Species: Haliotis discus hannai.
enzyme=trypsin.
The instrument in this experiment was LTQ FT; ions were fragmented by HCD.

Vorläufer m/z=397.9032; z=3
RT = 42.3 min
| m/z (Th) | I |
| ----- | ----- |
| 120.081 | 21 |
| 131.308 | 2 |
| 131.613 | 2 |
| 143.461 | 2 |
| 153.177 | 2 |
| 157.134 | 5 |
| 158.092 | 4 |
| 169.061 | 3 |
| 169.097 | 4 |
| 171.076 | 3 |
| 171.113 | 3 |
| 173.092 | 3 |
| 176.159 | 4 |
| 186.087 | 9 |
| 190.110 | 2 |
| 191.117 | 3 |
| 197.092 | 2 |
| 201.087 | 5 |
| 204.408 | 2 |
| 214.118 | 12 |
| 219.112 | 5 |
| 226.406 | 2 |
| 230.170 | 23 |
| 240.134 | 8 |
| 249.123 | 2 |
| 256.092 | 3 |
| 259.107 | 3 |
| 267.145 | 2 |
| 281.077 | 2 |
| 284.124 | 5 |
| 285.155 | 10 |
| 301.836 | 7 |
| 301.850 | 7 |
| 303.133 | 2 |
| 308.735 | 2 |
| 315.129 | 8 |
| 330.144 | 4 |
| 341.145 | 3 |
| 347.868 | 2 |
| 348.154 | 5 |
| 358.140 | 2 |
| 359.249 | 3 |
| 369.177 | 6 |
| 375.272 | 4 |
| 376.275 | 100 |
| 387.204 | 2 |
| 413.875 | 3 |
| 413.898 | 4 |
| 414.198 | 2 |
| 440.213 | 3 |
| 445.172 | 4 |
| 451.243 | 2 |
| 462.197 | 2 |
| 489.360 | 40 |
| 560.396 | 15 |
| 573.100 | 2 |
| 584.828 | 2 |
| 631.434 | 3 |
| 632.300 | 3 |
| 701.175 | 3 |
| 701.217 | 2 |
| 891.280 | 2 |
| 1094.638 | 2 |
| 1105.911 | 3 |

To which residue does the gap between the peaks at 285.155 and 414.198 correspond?
The residue mass of glutamate (E) is 129.043, which matches the gap of 129.043.

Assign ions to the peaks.
y1 = 376.275, y2 = 489.360, cleaved tag = 230.170, immonium F = 120.081, y3 = 560.396, b2 = 214.118, b3 = 285.155, int NA = 186.087, int NAE = 315.129, int AE = 201.087, int FA = 219.112, int AEF = 348.154, int AEF-H2O = 330.144, int NA-CO = 158.092, int FA-CO = 191.117, b6 = 632.300, y4 = 631.434, y1-NH3 = 359.249, int AE-CO = 173.092, b3-H2O = 267.145, int NAEF = 462.197, b4 = 414.198, b2-NH3 = 197.092

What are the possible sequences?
{"VNAEFAALK(+229.16)": "99%"}

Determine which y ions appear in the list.
y1, y2, y3 and y4.